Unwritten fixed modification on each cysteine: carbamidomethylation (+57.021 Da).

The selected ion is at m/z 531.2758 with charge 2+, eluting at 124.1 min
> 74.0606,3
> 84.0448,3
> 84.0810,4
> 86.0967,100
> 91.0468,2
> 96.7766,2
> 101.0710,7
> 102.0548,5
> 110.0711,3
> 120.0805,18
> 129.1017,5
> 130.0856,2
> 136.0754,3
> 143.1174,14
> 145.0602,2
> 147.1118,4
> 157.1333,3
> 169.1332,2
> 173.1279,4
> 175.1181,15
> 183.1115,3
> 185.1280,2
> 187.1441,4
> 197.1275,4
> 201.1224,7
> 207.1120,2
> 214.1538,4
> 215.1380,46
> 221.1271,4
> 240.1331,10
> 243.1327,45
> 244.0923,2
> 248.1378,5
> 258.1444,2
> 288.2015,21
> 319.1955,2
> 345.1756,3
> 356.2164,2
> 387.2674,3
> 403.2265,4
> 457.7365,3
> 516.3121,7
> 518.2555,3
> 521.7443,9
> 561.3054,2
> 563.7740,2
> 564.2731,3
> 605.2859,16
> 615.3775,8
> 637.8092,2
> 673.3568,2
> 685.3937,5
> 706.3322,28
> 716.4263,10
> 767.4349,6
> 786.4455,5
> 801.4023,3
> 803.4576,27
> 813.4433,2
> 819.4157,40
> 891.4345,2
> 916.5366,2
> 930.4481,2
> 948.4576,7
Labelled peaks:
Imm-L/I: 86.0967
a2: 215.1380
b2: 243.1327
y7: 819.4157
y6: 706.3322
y2: 288.2015
y5: 605.2859
y1: 175.1181
y8: 948.4576
Imm-E: 102.0548
y3: 403.2265
Imm-E-H2O: 84.0448
y4: 518.2555
y7-H2O: 801.4023
Imm-T: 74.0606
b3: 356.2164
y8-H2O: 930.4481
Top candidate: LELTSDDLR
Confidence: 99%
Other candidates: nothing close
Modifications: none
Chemical formula: C44H76N12O18
Calculated mass: 1060.5401 Da
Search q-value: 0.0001
Probable second peptide in the scan: GSISTVELVR, charge 2, m/z 530.80; its peaks: b2 145.0602, b3 258.1444, b4 345.1756, y3 387.2674, y4 516.3121, y5 615.3775, y6 716.4263, y7 803.4576, y8 916.5366

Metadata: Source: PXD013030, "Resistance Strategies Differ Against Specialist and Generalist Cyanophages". The enzyme used for digestion was trypsin. Fragmentation: HCD; instrument: Q Exactive.